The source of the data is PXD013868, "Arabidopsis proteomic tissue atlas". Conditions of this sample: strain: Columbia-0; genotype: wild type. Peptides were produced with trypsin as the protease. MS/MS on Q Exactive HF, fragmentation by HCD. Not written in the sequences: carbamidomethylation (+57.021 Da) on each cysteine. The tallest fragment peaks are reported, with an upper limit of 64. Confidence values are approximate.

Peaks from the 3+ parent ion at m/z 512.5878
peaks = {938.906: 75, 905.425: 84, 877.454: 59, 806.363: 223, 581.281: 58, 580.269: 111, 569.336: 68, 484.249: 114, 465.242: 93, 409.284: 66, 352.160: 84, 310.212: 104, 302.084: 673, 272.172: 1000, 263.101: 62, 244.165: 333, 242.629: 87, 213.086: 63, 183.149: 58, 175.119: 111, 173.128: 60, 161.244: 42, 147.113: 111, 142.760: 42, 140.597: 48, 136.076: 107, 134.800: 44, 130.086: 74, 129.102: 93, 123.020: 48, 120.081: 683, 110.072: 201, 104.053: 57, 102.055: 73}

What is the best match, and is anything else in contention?
DVHIDPEVFPDPR
Assignment confidence: firm, 99%
Competing matches: -

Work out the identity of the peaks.
175.119  y1
272.172  y2
484.249  y4
242.629  y4^2
352.160  b3
465.242  b4
580.269  b5
806.363  b7
905.425  b8
213.086  DP internal
102.055  imm(E)
110.072  imm(H)
120.081  imm(F)

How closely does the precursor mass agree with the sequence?
m/z calculated: 512.5878. Resulting error: 0.0 ppm.

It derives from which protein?
Ent-kaurenoic acid oxidase 1 (KAO1, O23051), residues 399 to 411; it is shared, with other genes numbering 3.

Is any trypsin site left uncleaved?
There are none.

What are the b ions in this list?
b3, b4, b5, b7 and b8.